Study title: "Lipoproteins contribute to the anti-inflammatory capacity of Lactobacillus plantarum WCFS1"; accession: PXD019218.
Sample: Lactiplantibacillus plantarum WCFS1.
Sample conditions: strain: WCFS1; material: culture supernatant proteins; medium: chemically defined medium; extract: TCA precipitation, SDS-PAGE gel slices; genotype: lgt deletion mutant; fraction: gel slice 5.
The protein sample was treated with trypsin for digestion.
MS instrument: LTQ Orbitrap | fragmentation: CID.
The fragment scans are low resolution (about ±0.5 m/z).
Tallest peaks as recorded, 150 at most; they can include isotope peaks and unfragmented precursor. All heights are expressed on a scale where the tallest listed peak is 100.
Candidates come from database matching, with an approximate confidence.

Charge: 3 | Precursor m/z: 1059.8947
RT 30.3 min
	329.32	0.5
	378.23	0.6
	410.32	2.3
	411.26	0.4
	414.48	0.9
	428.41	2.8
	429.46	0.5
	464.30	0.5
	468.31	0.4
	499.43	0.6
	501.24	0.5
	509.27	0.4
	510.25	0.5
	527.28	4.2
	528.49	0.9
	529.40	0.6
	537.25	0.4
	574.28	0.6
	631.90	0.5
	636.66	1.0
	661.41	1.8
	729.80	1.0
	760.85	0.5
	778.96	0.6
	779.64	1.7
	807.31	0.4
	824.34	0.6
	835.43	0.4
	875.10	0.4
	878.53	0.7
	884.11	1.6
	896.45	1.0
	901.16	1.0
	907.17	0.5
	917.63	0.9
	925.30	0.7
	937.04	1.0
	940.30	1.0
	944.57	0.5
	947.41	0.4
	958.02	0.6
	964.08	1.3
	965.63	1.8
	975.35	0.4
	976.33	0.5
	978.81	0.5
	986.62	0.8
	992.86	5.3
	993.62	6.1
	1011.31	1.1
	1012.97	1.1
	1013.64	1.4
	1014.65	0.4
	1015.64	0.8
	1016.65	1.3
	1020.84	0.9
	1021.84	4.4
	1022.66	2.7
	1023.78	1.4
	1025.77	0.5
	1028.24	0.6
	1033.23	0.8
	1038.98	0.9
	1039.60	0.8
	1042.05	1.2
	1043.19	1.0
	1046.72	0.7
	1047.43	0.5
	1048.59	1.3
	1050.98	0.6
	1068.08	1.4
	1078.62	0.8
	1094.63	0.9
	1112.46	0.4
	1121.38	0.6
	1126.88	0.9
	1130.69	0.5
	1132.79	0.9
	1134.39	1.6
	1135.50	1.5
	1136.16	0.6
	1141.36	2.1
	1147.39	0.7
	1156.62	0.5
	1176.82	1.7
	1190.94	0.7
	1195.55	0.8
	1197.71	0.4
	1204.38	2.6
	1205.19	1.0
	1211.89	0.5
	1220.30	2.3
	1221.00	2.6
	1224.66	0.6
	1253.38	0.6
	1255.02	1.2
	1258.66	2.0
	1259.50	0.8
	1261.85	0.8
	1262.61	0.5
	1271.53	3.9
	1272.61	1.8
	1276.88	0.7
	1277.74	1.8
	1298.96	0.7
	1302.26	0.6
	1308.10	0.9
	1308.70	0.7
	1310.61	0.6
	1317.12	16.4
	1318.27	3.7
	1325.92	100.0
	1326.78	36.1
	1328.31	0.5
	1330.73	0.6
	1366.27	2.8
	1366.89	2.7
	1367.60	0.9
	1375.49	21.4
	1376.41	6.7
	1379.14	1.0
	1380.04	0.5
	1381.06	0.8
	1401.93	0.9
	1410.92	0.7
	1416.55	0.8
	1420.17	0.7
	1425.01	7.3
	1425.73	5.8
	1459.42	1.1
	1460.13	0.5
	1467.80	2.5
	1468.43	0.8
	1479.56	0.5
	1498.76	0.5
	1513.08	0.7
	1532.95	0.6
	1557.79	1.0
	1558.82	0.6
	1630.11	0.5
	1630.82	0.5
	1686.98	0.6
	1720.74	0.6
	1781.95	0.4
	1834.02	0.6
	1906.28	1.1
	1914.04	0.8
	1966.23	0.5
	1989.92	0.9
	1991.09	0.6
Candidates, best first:
1) ISKVVPNSAFGYNLETGKHLNFVSSEN[Deamidated]PK (prob. 0.40)
2) ISKVVPNSAFGYNLETGKHLN[Deamidated]FVSSENPK (prob. 0.25)
3) ISKVVPNSAFGYNLETGKHLNFVSSENPK at M+1 (prob. 0.15)
4) ISKVVPNSAFGYN[Deamidated]LETGKHLNFVSSENPK (prob. 0.05)
Protein match: Prophage P2a protein 7 extracellular protein with lipoprotein anchor (lp_2450, F9UQY9); Position in protein: 52-80
Fragment matches (top candidate):
1221.00	y22++
1325.92	y24++
1375.49	y25++
993.62	y27+++
428.41	b4
527.28	b5
1258.66	b23++
1467.80	b27++
1317.12	y24-H2O++
1366.89	y25-H2O++
410.32	b4-H2O
411.26	b4-H2O M+1
429.46	b4 M+1